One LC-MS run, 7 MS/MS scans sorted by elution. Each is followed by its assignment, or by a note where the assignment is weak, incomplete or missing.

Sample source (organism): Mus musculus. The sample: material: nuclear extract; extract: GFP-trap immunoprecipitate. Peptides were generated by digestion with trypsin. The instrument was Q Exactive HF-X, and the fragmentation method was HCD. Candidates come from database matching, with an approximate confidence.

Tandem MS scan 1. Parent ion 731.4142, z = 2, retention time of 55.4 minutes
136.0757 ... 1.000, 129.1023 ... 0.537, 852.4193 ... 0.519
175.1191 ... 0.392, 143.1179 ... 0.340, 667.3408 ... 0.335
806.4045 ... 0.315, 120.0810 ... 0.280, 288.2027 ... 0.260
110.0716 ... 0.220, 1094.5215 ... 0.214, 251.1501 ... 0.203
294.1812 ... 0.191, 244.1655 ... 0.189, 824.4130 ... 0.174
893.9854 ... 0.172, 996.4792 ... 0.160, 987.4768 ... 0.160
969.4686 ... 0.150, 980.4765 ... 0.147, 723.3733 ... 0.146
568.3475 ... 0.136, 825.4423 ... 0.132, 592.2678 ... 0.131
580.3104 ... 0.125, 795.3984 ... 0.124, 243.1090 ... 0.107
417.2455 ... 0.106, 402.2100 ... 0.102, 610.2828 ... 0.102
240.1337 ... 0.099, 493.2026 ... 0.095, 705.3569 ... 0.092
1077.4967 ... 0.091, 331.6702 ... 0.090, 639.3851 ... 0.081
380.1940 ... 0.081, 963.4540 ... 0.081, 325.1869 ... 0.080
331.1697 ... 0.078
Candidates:
#1 KQININNPFVFK - 60%
Identified fragments:
136.0757 ... 1.000 = ?, 129.1023 ... 0.537 = y1-H2O, 852.4193 ... 0.519 = ?
175.1191 ... 0.392 = ?, 143.1179 ... 0.340 = ?, 667.3408 ... 0.335 = ?
806.4045 ... 0.315 = ?, 120.0810 ... 0.280 = imm F, 288.2027 ... 0.260 = ?
110.0716 ... 0.220 = ?, 1094.5215 ... 0.214 = ?, 251.1501 ... 0.203 = ?
294.1812 ... 0.191 = y2, 244.1655 ... 0.189 = ?, 824.4130 ... 0.174 = ?
893.9854 ... 0.172 = ?, 996.4792 ... 0.160 = ?, 987.4768 ... 0.160 = ?
969.4686 ... 0.150 = ?, 980.4765 ... 0.147 = ?, 723.3733 ... 0.146 = ?
568.3475 ... 0.136 = ?, 825.4423 ... 0.132 = b7, 592.2678 ... 0.131 = ?
580.3104 ... 0.125 = ?, 795.3984 ... 0.124 = ?, 243.1090 ... 0.107 = ?
417.2455 ... 0.106 = ?, 402.2100 ... 0.102 = ?, 610.2828 ... 0.102 = ?
240.1337 ... 0.099 = b2-NH3, 493.2026 ... 0.095 = ?, 705.3569 ... 0.092 = ?
1077.4967 ... 0.091 = ?, 331.6702 ... 0.090 = ?, 639.3851 ... 0.081 = ?
380.1940 ... 0.081 = ?, 963.4540 ... 0.081 = ?, 325.1869 ... 0.080 = ?
331.1697 ... 0.078 = ?

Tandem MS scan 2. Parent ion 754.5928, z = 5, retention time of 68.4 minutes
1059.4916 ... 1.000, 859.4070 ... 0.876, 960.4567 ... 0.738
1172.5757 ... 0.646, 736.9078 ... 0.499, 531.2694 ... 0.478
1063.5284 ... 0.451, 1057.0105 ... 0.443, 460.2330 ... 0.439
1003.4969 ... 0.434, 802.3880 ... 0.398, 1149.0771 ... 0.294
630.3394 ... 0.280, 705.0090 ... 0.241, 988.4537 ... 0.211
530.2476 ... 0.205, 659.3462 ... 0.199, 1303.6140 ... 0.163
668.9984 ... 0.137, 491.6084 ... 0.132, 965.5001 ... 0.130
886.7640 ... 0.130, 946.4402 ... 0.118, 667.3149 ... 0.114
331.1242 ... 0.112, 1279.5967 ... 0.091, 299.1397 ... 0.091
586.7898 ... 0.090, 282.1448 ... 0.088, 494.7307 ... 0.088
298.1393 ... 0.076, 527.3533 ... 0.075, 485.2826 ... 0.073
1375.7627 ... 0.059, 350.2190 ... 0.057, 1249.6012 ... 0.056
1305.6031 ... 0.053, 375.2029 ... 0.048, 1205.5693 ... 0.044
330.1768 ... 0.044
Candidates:
#1 [Acetyl]-MEQDRTTHAEGTRLSPFLIAPPSPISHTEPLAVK - 60%
Identified fragments:
1059.4916 ... 1.000 = ?, 859.4070 ... 0.876 = ?, 960.4567 ... 0.738 = ?
1172.5757 ... 0.646 = ?, 736.9078 ... 0.499 = y14++, 531.2694 ... 0.478 = ?
1063.5284 ... 0.451 = ?, 1057.0105 ... 0.443 = b18++, 460.2330 ... 0.439 = ?
1003.4969 ... 0.434 = ?, 802.3880 ... 0.398 = ?, 1149.0771 ... 0.294 = b20++
630.3394 ... 0.280 = ?, 705.0090 ... 0.241 = b18+++, 988.4537 ... 0.211 = ?
530.2476 ... 0.205 = ?, 659.3462 ... 0.199 = ?, 1303.6140 ... 0.163 = ?
668.9984 ... 0.137 = ?, 491.6084 ... 0.132 = y14+++, 965.5001 ... 0.130 = ?
886.7640 ... 0.130 = ?, 946.4402 ... 0.118 = ?, 667.3149 ... 0.114 = b17+++
331.1242 ... 0.112 = ?, 1279.5967 ... 0.091 = ?, 299.1397 ... 0.091 = ?
586.7898 ... 0.090 = ?, 282.1448 ... 0.088 = ?, 494.7307 ... 0.088 = ?
298.1393 ... 0.076 = ?, 527.3533 ... 0.075 = y5, 485.2826 ... 0.073 = ?
1375.7627 ... 0.059 = y13, 350.2190 ... 0.057 = ?, 1249.6012 ... 0.056 = ?
1305.6031 ... 0.053 = ?, 375.2029 ... 0.048 = ?, 1205.5693 ... 0.044 = ?
330.1768 ... 0.044 = ?

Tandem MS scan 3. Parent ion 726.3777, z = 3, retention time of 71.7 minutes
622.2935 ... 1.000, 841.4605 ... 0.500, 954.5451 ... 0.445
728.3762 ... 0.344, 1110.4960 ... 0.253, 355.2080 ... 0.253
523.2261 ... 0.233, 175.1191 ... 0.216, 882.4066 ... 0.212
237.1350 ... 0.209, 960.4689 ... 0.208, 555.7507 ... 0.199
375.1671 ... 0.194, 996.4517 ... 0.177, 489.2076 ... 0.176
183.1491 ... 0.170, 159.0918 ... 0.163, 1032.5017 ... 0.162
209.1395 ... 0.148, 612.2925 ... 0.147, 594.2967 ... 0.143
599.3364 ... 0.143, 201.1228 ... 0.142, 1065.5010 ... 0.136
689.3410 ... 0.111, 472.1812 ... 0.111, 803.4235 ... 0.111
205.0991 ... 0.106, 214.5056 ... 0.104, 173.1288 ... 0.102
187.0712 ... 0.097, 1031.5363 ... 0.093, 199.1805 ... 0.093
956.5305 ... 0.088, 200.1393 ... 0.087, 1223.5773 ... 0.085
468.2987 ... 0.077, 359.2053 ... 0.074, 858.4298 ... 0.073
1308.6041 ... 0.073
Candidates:
#1 HVNGDVPYNNLLIEMLHAK - 99%
Identified fragments:
622.2935 ... 1.000 = b6, 841.4605 ... 0.500 = y7, 954.5451 ... 0.445 = y8
728.3762 ... 0.344 = y6, 1110.4960 ... 0.253 = b10, 355.2080 ... 0.253 = y3
523.2261 ... 0.233 = b5, 175.1191 ... 0.216 = ?, 882.4066 ... 0.212 = b8
237.1350 ... 0.209 = b2, 960.4689 ... 0.208 = ?, 555.7507 ... 0.199 = b10++
375.1671 ... 0.194 = internal PYN, 996.4517 ... 0.177 = b9, 489.2076 ... 0.176 = internal PYNN
183.1491 ... 0.170 = ?, 159.0918 ... 0.163 = ?, 1032.5017 ... 0.162 = ?
209.1395 ... 0.148 = a2, 612.2925 ... 0.147 = b11++, 594.2967 ... 0.143 = a6
599.3364 ... 0.143 = y5, 201.1228 ... 0.142 = y2-NH3, 1065.5010 ... 0.136 = ?
689.3410 ... 0.111 = ?, 472.1812 ... 0.111 = ?, 803.4235 ... 0.111 = ?
205.0991 ... 0.106 = ?, 214.5056 ... 0.104 = ?, 173.1288 ... 0.102 = ?
187.0712 ... 0.097 = ?, 1031.5363 ... 0.093 = ?, 199.1805 ... 0.093 = ?
956.5305 ... 0.088 = ?, 200.1393 ... 0.087 = y2-H2O, 1223.5773 ... 0.085 = b11
468.2987 ... 0.077 = y4, 359.2053 ... 0.074 = ?, 858.4298 ... 0.073 = ?
1308.6041 ... 0.073 = ?

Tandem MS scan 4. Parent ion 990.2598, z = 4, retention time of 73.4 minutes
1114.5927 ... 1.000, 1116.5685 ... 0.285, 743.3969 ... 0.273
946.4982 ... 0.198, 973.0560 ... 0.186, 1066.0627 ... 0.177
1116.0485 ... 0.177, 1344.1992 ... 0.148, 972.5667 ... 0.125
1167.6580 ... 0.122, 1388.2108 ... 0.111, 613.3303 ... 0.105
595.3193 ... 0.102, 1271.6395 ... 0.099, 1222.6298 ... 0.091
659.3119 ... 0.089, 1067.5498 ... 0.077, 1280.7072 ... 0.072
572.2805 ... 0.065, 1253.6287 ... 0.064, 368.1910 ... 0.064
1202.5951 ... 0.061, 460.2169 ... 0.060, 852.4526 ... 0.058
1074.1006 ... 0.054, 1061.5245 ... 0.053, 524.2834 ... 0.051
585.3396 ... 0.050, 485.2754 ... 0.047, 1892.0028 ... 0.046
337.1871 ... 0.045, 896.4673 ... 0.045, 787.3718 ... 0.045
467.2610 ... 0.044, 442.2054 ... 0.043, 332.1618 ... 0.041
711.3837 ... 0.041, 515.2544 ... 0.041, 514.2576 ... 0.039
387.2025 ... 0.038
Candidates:
#1 VGGASLGAPAAFGQSPFSQPPAAPHQNTFPPRGFPNIAAK - 60%
Identified fragments:
1114.5927 ... 1.000 = y21++, 1116.5685 ... 0.285 = ?, 743.3969 ... 0.273 = y21+++
946.4982 ... 0.198 = y17++, 973.0560 ... 0.186 = ?, 1066.0627 ... 0.177 = y20++
1116.0485 ... 0.177 = ?, 1344.1992 ... 0.148 = y25++, 972.5667 ... 0.125 = ?
1167.6580 ... 0.122 = y11, 1388.2108 ... 0.111 = ?, 613.3303 ... 0.105 = b8
595.3193 ... 0.102 = b8-H2O, 1271.6395 ... 0.099 = b15, 1222.6298 ... 0.091 = ?
659.3119 ... 0.089 = ?, 1067.5498 ... 0.077 = ?, 1280.7072 ... 0.072 = ?
572.2805 ... 0.065 = internal PAAFGQ, 1253.6287 ... 0.064 = b15-H2O, 368.1910 ... 0.064 = ?
1202.5951 ... 0.061 = ?, 460.2169 ... 0.060 = internal QSPF, 852.4526 ... 0.058 = b11
1074.1006 ... 0.054 = ?, 1061.5245 ... 0.053 = ?, 524.2834 ... 0.051 = b7-H2O
585.3396 ... 0.050 = a8, 485.2754 ... 0.047 = b6, 1892.0028 ... 0.046 = y17
337.1871 ... 0.045 = internal PPAA, 896.4673 ... 0.045 = y25+++, 787.3718 ... 0.045 = ?
467.2610 ... 0.044 = b6-H2O, 442.2054 ... 0.043 = ?, 332.1618 ... 0.041 = internal SPF
711.3837 ... 0.041 = ?, 515.2544 ... 0.041 = ?, 514.2576 ... 0.039 = ?
387.2025 ... 0.038 = internal PAAF

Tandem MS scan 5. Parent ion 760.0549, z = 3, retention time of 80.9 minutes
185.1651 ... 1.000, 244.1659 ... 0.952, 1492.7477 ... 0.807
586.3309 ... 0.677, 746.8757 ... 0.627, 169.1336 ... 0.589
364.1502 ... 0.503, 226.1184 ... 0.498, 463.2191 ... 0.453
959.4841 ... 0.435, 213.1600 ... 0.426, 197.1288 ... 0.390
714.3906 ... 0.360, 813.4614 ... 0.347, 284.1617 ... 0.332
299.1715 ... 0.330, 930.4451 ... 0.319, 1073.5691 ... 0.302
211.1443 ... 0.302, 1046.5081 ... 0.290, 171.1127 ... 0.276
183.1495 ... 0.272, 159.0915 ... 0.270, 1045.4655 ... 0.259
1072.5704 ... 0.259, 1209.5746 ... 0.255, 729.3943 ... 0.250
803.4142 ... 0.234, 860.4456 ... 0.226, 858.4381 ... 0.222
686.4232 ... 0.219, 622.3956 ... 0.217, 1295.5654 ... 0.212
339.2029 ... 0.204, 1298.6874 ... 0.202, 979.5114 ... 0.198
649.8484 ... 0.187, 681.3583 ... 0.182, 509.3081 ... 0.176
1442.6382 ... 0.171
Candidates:
#1 AVPVSIVGIFSYDGAQDQFHK - 90%
Identified fragments:
185.1651 ... 1.000 = ?, 244.1659 ... 0.952 = ?, 1492.7477 ... 0.807 = ?
586.3309 ... 0.677 = ?, 746.8757 ... 0.627 = ?, 169.1336 ... 0.589 = ?
364.1502 ... 0.503 = ?, 226.1184 ... 0.498 = ?, 463.2191 ... 0.453 = ?
959.4841 ... 0.435 = ?, 213.1600 ... 0.426 = ?, 197.1288 ... 0.390 = ?
714.3906 ... 0.360 = ?, 813.4614 ... 0.347 = ?, 284.1617 ... 0.332 = ?
299.1715 ... 0.330 = ?, 930.4451 ... 0.319 = y8, 1073.5691 ... 0.302 = ?
211.1443 ... 0.302 = ?, 1046.5081 ... 0.290 = ?, 171.1127 ... 0.276 = b2
183.1495 ... 0.272 = ?, 159.0915 ... 0.270 = ?, 1045.4655 ... 0.259 = y9
1072.5704 ... 0.259 = ?, 1209.5746 ... 0.255 = ?, 729.3943 ... 0.250 = ?
803.4142 ... 0.234 = ?, 860.4456 ... 0.226 = ?, 858.4381 ... 0.222 = ?
686.4232 ... 0.219 = ?, 622.3956 ... 0.217 = ?, 1295.5654 ... 0.212 = y11
339.2029 ... 0.204 = ?, 1298.6874 ... 0.202 = ?, 979.5114 ... 0.198 = ?
649.8484 ... 0.187 = ?, 681.3583 ... 0.182 = ?, 509.3081 ... 0.176 = ?
1442.6382 ... 0.171 = y12

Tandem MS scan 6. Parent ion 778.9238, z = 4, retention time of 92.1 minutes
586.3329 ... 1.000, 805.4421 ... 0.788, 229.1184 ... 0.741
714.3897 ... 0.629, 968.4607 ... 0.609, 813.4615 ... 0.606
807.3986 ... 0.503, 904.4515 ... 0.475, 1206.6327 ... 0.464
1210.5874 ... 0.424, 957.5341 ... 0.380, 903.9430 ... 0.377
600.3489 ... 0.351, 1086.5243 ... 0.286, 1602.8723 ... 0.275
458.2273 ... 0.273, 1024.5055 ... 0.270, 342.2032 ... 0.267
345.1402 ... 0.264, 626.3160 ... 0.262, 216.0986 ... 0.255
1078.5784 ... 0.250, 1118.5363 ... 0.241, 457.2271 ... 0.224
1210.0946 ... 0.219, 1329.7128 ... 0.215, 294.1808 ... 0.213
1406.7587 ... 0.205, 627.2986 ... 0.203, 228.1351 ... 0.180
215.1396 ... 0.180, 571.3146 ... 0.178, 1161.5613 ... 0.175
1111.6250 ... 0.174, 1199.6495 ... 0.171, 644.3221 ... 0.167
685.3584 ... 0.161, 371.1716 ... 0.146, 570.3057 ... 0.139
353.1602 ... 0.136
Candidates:
#1 TNEISVIQSGGIPTLPVSLGASSVVSNGTISK - 90%
Identified fragments:
586.3329 ... 1.000 = ?, 805.4421 ... 0.788 = y8, 229.1184 ... 0.741 = ?
714.3897 ... 0.629 = ?, 968.4607 ... 0.609 = ?, 813.4615 ... 0.606 = ?
807.3986 ... 0.503 = ?, 904.4515 ... 0.475 = ?, 1206.6327 ... 0.464 = y13
1210.5874 ... 0.424 = ?, 957.5341 ... 0.380 = y20++, 903.9430 ... 0.377 = ?
600.3489 ... 0.351 = ?, 1086.5243 ... 0.286 = ?, 1602.8723 ... 0.275 = y17
458.2273 ... 0.273 = b4, 1024.5055 ... 0.270 = ?, 342.2032 ... 0.267 = ?
345.1402 ... 0.264 = b3, 626.3160 ... 0.262 = b6-H2O, 216.0986 ... 0.255 = b2
1078.5784 ... 0.250 = y11, 1118.5363 ... 0.241 = ?, 457.2271 ... 0.224 = ?
1210.0946 ... 0.219 = ?, 1329.7128 ... 0.215 = ?, 294.1808 ... 0.213 = ?
1406.7587 ... 0.205 = y15, 627.2986 ... 0.203 = b6-NH3, 228.1351 ... 0.180 = internal GGI
215.1396 ... 0.180 = ?, 571.3146 ... 0.178 = ?, 1161.5613 ... 0.175 = ?
1111.6250 ... 0.174 = ?, 1199.6495 ... 0.171 = b12, 644.3221 ... 0.167 = b6
685.3584 ... 0.161 = ?, 371.1716 ... 0.146 = ?, 570.3057 ... 0.139 = ?
353.1602 ... 0.136 = ?

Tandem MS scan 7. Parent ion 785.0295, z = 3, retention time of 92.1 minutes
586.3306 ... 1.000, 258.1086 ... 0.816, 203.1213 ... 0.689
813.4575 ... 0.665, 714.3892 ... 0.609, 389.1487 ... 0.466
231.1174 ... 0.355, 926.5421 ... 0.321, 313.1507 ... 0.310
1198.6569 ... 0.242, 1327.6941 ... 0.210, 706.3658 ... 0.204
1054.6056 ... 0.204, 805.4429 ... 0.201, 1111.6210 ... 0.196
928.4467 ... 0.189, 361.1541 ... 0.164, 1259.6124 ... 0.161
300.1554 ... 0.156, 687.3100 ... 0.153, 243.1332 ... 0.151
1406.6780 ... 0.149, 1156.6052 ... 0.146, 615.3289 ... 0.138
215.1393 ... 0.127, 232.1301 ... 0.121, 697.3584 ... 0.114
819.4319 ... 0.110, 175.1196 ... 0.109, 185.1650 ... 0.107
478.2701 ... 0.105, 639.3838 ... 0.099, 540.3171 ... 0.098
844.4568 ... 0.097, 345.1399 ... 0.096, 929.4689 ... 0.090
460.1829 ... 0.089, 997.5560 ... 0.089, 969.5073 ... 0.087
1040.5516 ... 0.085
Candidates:
#1 MVIEDETEFCGEELLHSMLK - 90%
Identified fragments:
586.3306 ... 1.000 = ?, 258.1086 ... 0.816 = ?, 203.1213 ... 0.689 = a2
813.4575 ... 0.665 = ?, 714.3892 ... 0.609 = ?, 389.1487 ... 0.466 = ?
231.1174 ... 0.355 = b2, 926.5421 ... 0.321 = ?, 313.1507 ... 0.310 = ?
1198.6569 ... 0.242 = ?, 1327.6941 ... 0.210 = ?, 706.3658 ... 0.204 = ?
1054.6056 ... 0.204 = ?, 805.4429 ... 0.201 = ?, 1111.6210 ... 0.196 = ?
928.4467 ... 0.189 = ?, 361.1541 ... 0.164 = ?, 1259.6124 ... 0.161 = y11
300.1554 ... 0.156 = ?, 687.3100 ... 0.153 = ?, 243.1332 ... 0.151 = ?
1406.6780 ... 0.149 = y12, 1156.6052 ... 0.146 = y10, 615.3289 ... 0.138 = y5
215.1393 ... 0.127 = ?, 232.1301 ... 0.121 = ?, 697.3584 ... 0.114 = ?
819.4319 ... 0.110 = ?, 175.1196 ... 0.109 = ?, 185.1650 ... 0.107 = ?
478.2701 ... 0.105 = y4, 639.3838 ... 0.099 = ?, 540.3171 ... 0.098 = ?
844.4568 ... 0.097 = ?, 345.1399 ... 0.096 = ?, 929.4689 ... 0.090 = ?
460.1829 ... 0.089 = ?, 997.5560 ... 0.089 = ?, 969.5073 ... 0.087 = ?
1040.5516 ... 0.085 = ?